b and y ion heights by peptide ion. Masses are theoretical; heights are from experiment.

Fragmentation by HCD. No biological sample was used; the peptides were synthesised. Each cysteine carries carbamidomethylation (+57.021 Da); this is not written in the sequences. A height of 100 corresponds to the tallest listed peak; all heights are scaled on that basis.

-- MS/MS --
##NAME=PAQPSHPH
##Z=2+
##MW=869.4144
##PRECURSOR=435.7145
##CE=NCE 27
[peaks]
156.077   21 (y1)
169.097   28 (b2)
253.130   43 (y2)
287.640   2 (y5^2)
297.156   49 (b3)
351.670   3 (y6^2)
387.188   1 (y7^2)
390.188   4 (y3)
477.220   5 (y4)
481.241   2 (b5)
574.273   100 (y5)
618.299   17 (b6)
702.332   8 (y6)
715.352   3 (b7)
773.369   31 (y7)

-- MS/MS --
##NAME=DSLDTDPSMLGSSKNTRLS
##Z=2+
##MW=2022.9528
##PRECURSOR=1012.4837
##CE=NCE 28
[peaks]
203.066   4 (b2)
316.150   3 (b3)
375.235   2 (y3)
431.177   7 (b4)
476.283   3 (y4)
532.225   7 (b5)
590.326   6 (y5)
647.252   10 (b6)
689.361   100 (y13^2)
718.421   3 (y6)
746.875   8 (y14^2)
797.399   17 (y15^2)
805.453   6 (y7)
831.337   1 (b8)
854.912   8 (y16^2)
892.485   5 (y8)
903.420   5 (b17^2)
911.454   4 (y17^2)
949.506   23 (y9)
954.970   15 (y18^2)
959.962   8 (b18^2)
962.377   3 (b9)
1062.590   12 (y10)
1075.461   2 (b10)
1193.631   4 (y11)
1280.663   2 (y12)
1377.715   24 (y13)

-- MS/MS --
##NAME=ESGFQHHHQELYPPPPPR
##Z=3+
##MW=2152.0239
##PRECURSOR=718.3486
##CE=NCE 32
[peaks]
175.119   1 (y1)
233.642   6 (y4^2)
272.172   1 (y2)
274.103   2 (b3)
282.169   22 (y5^2)
330.695   41 (y6^2)
369.224   6 (y3)
466.277   28 (y4)
480.707   4 (b8^2)
544.736   13 (b9^2)
563.330   46 (y5)
609.258   40 (b10^2)
660.383   100 (y6)
665.800   30 (b11^2)
686.289   3 (b6)
747.331   11 (b12^2)
795.858   2 (b13^2)
802.908   2 (y13^2)
936.530   5 (y8)
960.407   5 (b8)
968.982   1 (y16^2)
1065.573   4 (y9)
1088.466   1 (b9)
1193.631   1 (y10)
1217.508   2 (b10)
1330.592   4 (b11)
1493.656   5 (b12)

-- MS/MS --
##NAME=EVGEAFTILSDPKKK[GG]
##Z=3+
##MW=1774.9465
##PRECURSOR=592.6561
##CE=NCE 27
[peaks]
229.118   7 (b2)
307.703   3 (y4^2)
408.732   2 (y6^2)
465.274   9 (y7^2)
521.816   10 (y8^2)
572.340   28 (y9^2)
614.398   19 (y4)
645.874   49 (y10^2)
681.393   86 (y11^2)
729.425   6 (y5)
745.914   8 (y12^2)
774.425   100 (y13^2)
816.457   18 (y6)
823.959   3 (y14^2)
929.541   19 (y7)
1042.625   6 (y8)
1143.673   6 (y9)